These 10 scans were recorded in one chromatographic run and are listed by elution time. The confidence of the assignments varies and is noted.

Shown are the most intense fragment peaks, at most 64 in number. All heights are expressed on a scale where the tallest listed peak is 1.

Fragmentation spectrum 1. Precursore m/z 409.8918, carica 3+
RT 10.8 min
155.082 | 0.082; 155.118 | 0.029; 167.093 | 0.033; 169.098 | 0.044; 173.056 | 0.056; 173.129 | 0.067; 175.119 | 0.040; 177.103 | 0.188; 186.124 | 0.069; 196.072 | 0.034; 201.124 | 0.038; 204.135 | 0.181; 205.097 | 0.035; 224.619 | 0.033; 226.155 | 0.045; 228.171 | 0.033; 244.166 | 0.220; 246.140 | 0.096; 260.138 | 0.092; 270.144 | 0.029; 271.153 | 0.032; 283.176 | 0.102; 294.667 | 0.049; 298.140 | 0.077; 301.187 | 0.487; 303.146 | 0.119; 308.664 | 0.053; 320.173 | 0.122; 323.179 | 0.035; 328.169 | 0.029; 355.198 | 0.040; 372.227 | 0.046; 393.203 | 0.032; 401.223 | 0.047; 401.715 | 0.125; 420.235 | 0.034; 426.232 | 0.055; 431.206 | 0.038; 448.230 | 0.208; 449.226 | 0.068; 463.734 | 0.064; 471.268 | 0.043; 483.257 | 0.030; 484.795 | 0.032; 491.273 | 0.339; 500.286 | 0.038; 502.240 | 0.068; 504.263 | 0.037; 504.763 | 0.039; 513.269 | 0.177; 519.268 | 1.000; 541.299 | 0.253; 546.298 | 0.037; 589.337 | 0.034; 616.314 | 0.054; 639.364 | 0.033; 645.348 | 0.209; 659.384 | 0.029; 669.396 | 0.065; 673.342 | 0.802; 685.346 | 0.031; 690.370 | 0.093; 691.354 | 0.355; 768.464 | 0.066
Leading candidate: DGSTVVKPAEPK, tentative, 40%
Ions assigned: y5 = 541.299, y2 = 244.166, y7 = 768.464, y6 = 669.396, b2 = 173.056, y4-H2O = 426.232, y2-H2O = 226.155, y3-H2O = 355.198, y5²⁺ = 271.153, y9²⁺ = 484.795

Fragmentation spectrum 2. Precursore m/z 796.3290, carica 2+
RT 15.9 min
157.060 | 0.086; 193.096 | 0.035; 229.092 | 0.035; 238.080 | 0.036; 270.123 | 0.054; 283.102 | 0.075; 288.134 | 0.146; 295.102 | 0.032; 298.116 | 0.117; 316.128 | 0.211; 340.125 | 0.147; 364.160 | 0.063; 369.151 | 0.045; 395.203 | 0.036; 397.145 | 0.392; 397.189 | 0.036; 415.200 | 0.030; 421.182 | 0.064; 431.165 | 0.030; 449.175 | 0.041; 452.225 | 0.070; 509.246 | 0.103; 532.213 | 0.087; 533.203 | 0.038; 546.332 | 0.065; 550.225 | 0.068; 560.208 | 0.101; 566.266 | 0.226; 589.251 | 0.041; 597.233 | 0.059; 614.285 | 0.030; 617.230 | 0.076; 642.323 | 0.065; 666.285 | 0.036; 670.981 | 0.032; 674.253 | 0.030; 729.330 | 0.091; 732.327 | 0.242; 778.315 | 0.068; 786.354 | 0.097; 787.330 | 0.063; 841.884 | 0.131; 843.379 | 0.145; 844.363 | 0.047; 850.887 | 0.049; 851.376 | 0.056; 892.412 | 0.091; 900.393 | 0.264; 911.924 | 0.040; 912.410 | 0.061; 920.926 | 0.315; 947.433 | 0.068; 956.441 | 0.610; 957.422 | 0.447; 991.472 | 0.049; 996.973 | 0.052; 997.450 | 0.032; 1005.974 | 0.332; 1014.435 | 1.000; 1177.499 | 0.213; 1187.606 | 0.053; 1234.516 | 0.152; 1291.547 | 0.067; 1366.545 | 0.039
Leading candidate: unassigned

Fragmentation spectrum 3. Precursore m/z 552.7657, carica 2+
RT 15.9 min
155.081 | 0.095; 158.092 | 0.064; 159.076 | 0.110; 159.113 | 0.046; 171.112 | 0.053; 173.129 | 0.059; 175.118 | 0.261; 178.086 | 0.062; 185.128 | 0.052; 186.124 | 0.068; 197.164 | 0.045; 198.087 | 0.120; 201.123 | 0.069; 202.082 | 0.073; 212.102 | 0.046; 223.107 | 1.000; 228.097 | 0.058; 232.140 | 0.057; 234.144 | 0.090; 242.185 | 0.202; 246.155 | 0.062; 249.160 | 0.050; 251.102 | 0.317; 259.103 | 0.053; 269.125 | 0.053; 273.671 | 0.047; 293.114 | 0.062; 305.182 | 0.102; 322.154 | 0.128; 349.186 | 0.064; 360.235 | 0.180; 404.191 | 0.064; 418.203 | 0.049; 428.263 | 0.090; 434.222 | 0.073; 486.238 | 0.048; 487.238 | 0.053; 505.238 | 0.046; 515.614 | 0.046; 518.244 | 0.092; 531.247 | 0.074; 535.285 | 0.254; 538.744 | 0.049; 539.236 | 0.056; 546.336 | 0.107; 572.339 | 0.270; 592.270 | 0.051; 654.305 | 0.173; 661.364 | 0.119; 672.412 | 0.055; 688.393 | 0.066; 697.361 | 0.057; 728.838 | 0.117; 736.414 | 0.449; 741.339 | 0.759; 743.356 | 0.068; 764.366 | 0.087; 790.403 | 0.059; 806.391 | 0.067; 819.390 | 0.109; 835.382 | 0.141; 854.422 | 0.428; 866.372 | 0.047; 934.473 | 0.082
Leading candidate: SYISGYQ(deam)ASK, firm, 99%
PTMs: deamidation on Q7
Matched intensity: 37%
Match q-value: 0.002
Ions assigned: a2 = 223.107, y7 = 741.339, y8 = 854.422, b2 = 251.102, y6 = 654.305, y3 = 305.182, y2 = 234.144, y4 = 434.222

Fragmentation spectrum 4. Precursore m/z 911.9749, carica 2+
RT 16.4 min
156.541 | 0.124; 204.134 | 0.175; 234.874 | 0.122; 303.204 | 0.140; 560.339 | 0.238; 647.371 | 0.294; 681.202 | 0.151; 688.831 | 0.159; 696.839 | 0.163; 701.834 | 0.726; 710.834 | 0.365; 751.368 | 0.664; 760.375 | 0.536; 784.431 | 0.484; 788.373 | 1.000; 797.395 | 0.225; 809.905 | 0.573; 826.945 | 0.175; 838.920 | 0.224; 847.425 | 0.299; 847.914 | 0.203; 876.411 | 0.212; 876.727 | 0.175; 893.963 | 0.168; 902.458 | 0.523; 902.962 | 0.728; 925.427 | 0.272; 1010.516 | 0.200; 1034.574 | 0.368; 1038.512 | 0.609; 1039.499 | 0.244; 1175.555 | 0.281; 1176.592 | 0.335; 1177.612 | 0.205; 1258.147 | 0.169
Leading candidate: ALRMSGGDHIHSGTVVGK isolated at M+1, good, 90%
PTMs: none
Matched intensity: 68%
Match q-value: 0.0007
Ions assigned: b8 = 788.373, p-NH3²⁺ = 902.962, b14-H2O²⁺ = 701.834, b15-H2O²⁺ = 751.368, b10 = 1038.512, b16²⁺ = 809.905, b15²⁺ = 760.375, p-H2O²⁺ = 902.458, y8 = 784.431, y10 = 1034.574, b14²⁺ = 710.834, y7 = 647.371, b9 = 925.427, y6 = 560.339, a10 = 1010.516, y2 = 204.134, y3 = 303.204

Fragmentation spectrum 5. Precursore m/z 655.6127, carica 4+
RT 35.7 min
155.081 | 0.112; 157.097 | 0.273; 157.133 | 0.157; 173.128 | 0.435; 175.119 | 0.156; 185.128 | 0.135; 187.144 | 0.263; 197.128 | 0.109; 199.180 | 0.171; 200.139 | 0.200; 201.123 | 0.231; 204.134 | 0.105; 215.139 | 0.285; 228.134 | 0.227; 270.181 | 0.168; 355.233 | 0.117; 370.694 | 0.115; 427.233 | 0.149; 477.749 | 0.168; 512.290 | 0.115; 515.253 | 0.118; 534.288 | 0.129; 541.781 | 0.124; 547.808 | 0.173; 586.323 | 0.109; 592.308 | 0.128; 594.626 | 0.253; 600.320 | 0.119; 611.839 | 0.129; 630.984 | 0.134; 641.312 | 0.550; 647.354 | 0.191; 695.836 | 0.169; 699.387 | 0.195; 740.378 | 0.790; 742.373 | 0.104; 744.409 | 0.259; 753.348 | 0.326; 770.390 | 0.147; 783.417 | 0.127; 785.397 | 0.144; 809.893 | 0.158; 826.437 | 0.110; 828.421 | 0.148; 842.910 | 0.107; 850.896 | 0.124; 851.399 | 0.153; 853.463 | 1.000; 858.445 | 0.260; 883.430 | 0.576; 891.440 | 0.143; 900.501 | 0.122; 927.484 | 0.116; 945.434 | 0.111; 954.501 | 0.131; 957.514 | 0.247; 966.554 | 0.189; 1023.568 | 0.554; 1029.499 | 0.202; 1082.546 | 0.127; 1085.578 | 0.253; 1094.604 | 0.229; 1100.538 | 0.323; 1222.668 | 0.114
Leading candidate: GVLTAEDARIAVQAGAAGIIVSNHGAR isolated at M+2, tentative, 45%; or GVLTAEDARLAVQAGAAGIIVSNHGAR isolated at M+2, tentative, 45%
The sequence fits with Ile and with Leu.
Ions assigned for the leading candidate: y8 = 853.463, y7 = 740.378, y10 = 1023.568, y6 = 641.312, b2 = 157.097, y11 = 1094.604, y14²⁺ = 647.354, y9 = 966.554, y11²⁺ = 547.808, b3 = 270.181, y1 = 175.119, y8²⁺ = 427.233, y13²⁺ = 611.839, y24³⁺ = 783.417, AGII internal = 355.233, y10²⁺ = 512.290, y7²⁺ = 370.694, y13 = 1222.668, b18²⁺ = 826.437

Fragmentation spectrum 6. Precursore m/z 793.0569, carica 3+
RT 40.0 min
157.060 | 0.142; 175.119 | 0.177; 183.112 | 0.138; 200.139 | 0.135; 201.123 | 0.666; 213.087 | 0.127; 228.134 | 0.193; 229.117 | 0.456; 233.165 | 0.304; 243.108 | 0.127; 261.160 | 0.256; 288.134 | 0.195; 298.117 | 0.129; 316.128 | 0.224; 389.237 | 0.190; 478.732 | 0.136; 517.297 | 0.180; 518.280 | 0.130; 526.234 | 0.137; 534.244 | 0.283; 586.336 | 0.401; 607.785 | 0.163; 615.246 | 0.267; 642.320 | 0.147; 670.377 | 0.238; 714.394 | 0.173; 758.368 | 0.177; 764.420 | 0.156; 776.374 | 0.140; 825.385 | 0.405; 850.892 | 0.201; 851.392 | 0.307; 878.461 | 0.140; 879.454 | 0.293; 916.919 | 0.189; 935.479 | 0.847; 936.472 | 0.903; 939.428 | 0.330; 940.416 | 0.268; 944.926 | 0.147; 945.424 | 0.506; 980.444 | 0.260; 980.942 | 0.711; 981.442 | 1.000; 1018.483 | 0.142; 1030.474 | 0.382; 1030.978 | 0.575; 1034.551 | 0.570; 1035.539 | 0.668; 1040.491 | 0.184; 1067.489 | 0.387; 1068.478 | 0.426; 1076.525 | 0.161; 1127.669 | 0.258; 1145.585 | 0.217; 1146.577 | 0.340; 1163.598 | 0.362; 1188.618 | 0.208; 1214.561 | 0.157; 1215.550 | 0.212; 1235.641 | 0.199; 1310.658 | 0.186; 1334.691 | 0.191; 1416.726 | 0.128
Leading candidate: YQAHDPLNQFQVGDFVQ(deam)LEK, fair, 75%; or YQAHDPLNQFQ(deam)VGDFVQLEK, speculative, 15%
Localization is not certain.
Ions assigned for the leading candidate: y8 = 936.472, y9 = 1035.539, b7 = 825.385, b9 = 1067.489, y10 = 1163.598, y10-NH3 = 1146.577, b8 = 939.428, y7 = 879.454, b9²⁺ = 534.244, b5 = 615.246, y10-H2O = 1145.585, y3 = 389.237, y11 = 1310.658, b10²⁺ = 607.785, b10 = 1214.561, y6 = 764.420, y4 = 518.280

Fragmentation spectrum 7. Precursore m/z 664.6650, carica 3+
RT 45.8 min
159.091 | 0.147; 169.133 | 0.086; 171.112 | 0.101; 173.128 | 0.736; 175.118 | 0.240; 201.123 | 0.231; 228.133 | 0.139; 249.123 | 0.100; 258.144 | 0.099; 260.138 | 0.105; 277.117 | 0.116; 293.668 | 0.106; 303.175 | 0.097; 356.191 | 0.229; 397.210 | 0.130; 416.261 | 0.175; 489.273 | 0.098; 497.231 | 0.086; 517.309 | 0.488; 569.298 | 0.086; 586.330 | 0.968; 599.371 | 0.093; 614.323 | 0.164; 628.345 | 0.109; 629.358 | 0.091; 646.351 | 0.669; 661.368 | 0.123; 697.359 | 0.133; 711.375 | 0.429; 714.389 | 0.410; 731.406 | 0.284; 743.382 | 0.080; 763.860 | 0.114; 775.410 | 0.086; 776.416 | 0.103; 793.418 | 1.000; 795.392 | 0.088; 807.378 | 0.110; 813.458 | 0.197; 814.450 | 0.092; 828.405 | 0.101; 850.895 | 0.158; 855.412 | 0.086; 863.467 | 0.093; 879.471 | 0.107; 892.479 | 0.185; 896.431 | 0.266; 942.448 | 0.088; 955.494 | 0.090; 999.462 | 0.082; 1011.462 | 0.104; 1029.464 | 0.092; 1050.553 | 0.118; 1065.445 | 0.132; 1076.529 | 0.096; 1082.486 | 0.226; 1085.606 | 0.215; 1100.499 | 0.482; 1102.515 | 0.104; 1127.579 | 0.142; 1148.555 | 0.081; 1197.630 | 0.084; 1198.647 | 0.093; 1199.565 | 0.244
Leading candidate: SLGLGDHDFSAVFETIRGA, firm, 99%
PTMs: none
Matched intensity: 49%
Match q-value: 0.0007
Specificity: one end was not made by the enzyme
Ions assigned: y7 = 793.418, a2 = 173.128, y6 = 646.351, y5 = 517.309, b11 = 1100.499, y17²⁺ = 896.431, b12 = 1199.565, b2 = 201.123, b11-H2O = 1082.486, y8 = 892.479, y4 = 416.261, GLG internal = 228.133, y7²⁺ = 397.210, y10 = 1050.553, FE internal = 277.117, y6-H2O = 628.345, b10-H2O = 1011.462, LG internal = 171.112, FE-CO internal = 249.123, b3 = 258.144, y3 = 303.175, b10 = 1029.464, y7-H2O = 775.410, y11 = 1197.630

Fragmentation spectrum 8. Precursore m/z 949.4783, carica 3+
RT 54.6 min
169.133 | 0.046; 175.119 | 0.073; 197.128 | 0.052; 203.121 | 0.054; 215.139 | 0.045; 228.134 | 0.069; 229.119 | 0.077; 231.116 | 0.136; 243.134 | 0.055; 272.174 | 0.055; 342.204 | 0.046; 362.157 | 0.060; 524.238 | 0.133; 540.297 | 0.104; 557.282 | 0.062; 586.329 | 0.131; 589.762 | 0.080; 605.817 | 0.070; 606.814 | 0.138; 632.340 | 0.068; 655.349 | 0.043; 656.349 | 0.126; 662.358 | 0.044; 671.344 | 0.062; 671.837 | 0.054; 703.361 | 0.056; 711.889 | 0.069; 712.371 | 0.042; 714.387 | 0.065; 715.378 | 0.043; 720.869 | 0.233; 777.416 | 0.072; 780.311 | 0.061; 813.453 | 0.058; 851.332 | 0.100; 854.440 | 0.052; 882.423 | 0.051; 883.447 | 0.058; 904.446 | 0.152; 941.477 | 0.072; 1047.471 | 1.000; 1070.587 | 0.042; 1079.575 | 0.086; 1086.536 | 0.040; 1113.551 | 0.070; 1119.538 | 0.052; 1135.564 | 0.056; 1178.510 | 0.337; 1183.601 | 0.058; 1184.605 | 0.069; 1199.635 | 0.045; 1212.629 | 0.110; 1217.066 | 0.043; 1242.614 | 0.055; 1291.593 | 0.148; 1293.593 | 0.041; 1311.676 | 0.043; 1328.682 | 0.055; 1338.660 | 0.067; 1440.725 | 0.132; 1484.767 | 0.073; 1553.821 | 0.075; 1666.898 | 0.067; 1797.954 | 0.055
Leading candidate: MVMPGDRVNLVVELIMPVAC(cam)EQGMR isolated at M+2, good, 90%
PTMs: carbamidomethylation on C20
Matched intensity: 63%
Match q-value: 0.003
Ions assigned: y9 = 1047.471, y10 = 1178.510, b13²⁺ = 720.869, y11 = 1291.593, b11²⁺ = 606.814, b2 = 231.116, y9²⁺ = 524.238, b13 = 1440.725, b12²⁺ = 656.349, b11 = 1212.629, y10²⁺ = 589.762, VE internal = 229.119, b14 = 1553.821, y1 = 175.119, b14²⁺ = 777.416, b10 = 1113.551, NL internal = 228.134, y21-H2O²⁺ = 1184.605, b15 = 1666.898, b10²⁺ = 557.282, y6 = 780.311, b3 = 362.157, b16 = 1797.954, EL internal = 243.134, a2 = 203.121, PV internal = 197.128, VEL internal = 342.204, PV-CO internal = 169.133, EL-CO internal = 215.139, b12 = 1311.676

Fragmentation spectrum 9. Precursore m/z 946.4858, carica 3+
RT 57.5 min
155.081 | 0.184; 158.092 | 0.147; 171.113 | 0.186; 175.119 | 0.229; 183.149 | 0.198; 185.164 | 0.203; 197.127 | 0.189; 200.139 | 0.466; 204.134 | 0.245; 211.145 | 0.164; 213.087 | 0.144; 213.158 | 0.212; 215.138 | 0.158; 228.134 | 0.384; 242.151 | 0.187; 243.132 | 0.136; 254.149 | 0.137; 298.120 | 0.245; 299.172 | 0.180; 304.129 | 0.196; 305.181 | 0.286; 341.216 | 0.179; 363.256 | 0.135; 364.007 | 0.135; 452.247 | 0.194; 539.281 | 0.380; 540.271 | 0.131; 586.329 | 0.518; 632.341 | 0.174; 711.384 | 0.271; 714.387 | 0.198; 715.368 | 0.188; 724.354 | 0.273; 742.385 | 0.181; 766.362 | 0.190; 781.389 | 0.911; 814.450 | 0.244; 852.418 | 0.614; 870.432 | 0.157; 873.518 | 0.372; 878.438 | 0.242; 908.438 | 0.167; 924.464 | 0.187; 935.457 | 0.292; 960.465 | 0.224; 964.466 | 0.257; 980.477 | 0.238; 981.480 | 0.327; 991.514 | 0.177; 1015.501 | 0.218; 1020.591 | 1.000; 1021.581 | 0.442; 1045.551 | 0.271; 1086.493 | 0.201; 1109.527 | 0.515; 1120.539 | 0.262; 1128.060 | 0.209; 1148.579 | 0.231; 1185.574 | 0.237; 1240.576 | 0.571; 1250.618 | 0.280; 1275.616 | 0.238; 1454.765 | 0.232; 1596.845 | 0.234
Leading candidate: LRVLYEVFPMSFLMEQAGGQSFTGK isolated at M+2, firm, 99%
PTMs: none
Matched intensity: 35%
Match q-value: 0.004
Ions assigned: b8 = 1020.591, y8 = 781.389, y9 = 852.418, y12 = 1240.576, y11 = 1109.527, y5 = 539.281, b7 = 873.518, y10 M+1 = 981.480, y3 = 305.181, y7 = 724.354, y2 = 204.134, y10 = 980.477, y4 = 452.247, y17²⁺ = 908.438

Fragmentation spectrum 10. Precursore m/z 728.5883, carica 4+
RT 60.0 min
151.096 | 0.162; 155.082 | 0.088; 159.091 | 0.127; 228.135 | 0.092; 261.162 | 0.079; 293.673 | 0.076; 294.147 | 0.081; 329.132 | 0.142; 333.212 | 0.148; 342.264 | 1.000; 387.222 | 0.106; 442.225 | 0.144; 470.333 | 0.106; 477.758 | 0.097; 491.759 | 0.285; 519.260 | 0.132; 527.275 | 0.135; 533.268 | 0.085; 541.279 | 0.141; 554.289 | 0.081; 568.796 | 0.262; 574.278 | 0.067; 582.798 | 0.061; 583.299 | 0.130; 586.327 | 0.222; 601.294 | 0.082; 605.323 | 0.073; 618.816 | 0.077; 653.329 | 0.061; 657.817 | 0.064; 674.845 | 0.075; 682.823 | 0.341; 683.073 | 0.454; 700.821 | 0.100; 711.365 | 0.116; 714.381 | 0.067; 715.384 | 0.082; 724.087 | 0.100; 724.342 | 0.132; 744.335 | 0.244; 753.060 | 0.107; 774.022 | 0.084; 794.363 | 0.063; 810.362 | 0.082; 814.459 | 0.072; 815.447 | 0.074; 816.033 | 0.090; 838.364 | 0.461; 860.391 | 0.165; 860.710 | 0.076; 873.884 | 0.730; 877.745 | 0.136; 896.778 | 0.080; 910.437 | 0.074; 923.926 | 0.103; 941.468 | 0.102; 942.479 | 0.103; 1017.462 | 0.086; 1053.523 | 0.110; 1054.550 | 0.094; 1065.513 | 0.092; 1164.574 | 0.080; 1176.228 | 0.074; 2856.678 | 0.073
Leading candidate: unidentified

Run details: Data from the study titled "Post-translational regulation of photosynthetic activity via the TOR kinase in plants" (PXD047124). Organism of origin: Nicotiana benthamiana. Experimental condition: material: leaf; treatment: vehicle (DMSO). Proteolysis was carried out with trypsin. The mass spectrometer used was Q Exactive, with HCD as the fragmentation method.